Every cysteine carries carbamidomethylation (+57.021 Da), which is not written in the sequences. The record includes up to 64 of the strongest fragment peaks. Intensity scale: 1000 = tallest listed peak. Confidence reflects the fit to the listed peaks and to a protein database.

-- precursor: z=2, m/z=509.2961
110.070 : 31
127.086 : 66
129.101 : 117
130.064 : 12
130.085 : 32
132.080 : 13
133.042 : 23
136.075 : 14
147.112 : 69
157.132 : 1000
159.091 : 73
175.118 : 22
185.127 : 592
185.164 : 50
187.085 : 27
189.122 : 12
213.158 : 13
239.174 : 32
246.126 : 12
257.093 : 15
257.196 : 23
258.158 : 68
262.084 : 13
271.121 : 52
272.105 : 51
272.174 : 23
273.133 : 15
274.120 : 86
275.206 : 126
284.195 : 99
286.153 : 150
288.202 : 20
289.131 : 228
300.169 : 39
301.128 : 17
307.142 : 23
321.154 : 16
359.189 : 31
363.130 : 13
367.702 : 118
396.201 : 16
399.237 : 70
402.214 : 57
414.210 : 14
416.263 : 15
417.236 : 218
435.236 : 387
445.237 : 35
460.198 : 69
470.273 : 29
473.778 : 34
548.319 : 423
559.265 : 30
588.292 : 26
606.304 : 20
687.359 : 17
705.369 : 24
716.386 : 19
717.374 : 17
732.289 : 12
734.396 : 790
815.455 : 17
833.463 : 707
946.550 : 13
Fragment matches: {"y1-H2O": 129.101, "y1-NH3": 130.085, "immonium C(cam)": 133.042, "y1": 147.112, "a2": 157.132, "immonium W": 159.091, "b2": 185.127, "IV-CO internal": 185.164, "IV internal": 213.158, "LC-CO internal": 246.126, "y2-H2O": 257.196, "VW-CO internal": 258.158, "WL-CO internal": 272.174, "LC internal": 274.120, "y2": 275.206, "b3": 284.195, "VW internal": 286.153, "CK internal": 289.131, "WL internal": 300.169, "y5-NH3(2+)": 359.189, "y5(2+)": 367.702, "IVW internal": 399.237, "LCK internal": 402.214, "y6(2+)": 417.236, "y3": 435.236, "WLC internal": 460.198, "b4": 470.273, "y7(2+)": 473.778, "y4": 548.319, "VWLC internal": 559.265, "WLCK internal": 588.292, "y5-NH3": 717.374, "y5": 734.396, "y6": 833.463, "y7": 946.550}
Proposed peptide: AIVWLCKK (prob. 99%)
Formula: C48H80N12O10S; Theoretical neutral mass: 1016.5841 Da; Precursor error: -6.3 ppm; Organism: Flavobacterium johnsoniae

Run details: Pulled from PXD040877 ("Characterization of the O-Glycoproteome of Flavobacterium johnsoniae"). This one is from Flavobacterium johnsoniae UW101. Conditions of this sample: strain: UW101; material: soluble fraction; extract: SDS-PAGE gel bands, trypsin digest. Digestion: trypsin. Instrument: Orbitrap Fusion Lumos.